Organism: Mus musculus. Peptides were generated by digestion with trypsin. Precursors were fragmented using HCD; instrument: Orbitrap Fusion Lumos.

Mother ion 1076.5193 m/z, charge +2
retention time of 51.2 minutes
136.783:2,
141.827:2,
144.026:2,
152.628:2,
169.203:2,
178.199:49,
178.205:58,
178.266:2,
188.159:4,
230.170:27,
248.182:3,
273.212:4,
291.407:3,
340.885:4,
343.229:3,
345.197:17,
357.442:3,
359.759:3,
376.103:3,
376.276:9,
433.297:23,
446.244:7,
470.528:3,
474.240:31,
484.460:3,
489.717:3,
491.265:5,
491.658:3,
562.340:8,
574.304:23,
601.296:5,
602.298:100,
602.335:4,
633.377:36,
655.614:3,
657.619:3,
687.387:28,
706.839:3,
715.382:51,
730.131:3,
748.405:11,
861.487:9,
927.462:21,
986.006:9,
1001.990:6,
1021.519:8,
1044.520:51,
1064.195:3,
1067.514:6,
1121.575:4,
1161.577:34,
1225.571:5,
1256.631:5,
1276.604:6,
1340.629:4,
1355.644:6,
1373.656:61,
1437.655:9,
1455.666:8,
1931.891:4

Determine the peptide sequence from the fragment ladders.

In neutral form, the 2+ precursor at m/z 1076.5193 has a mass of 2151.024 Da.

y-ion series, C-terminus onward, starting at 19.018 (water plus a proton):
y1 376.276: +357.258 = K(+229.16)
y2 433.297: +57.021 = G
y3 562.340: +129.043 = E
y4 633.377: +71.037 = A
y5 748.405: +115.028 = D
y6 861.487: +113.082 = L/I
y7 1021.519: +160.032 = C(+57.02)
y9 1225.571: +204.052 = maybe G + M(+15.99); order not shown
y11 1437.655: +212.084 = maybe D + P; order not shown
Interval from the last y ion to the full peptide (MH+): 714.38 = a gap, left open

b series, reading in from the N-terminus, initial value a proton (1.007):
b1 345.197: +344.190 = D with the terminal +229.16
b2 474.240: +129.043 = E
b3 602.298: +128.058 = Q
b4 715.382: +113.084 = L/I
b6 927.462: +212.080 = maybe D + P; order not shown

These steps get as far as [+229.1629]-DEQL[gap 212.080][gap 204.052]C[+57.0215]LDAEGK[+229.1629], leaving the gaps open. I and L are not distinguished.

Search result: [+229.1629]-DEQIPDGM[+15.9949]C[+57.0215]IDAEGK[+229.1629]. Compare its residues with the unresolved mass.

- PD: calculated 212.080, observed 212.080
- GM[+15.9949]: calculated 204.057, observed 204.052
Whole peptide: calculated 2151.023 Da, measured 2151.024.

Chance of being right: 0.99
Peak identities:
* 230.170 = whole tag
* 345.197 = b1
* 376.276 = y1
* 433.297 = y2
* 446.244 = a2
* 474.240 = b2
* 562.340 = y3
* 574.304 = a3
* 602.298 = b3
* 633.377 = y4
* 687.387 = a4
* 715.382 = b4
* 748.405 = y5
* 861.487 = y6
* 927.462 = b6
* 1021.519 = y7
* 1044.520 = precursor-CH4SO^2
* 1067.514 = precursor-H2O^2
* 1161.577 = y9-CH4SO
* 1225.571 = y9
* 1276.604 = y10-CH4SO
* 1340.629 = b10-CH4SO
* 1373.656 = y11-CH4SO
* 1437.655 = y11
* 1455.666 = b11-CH4SO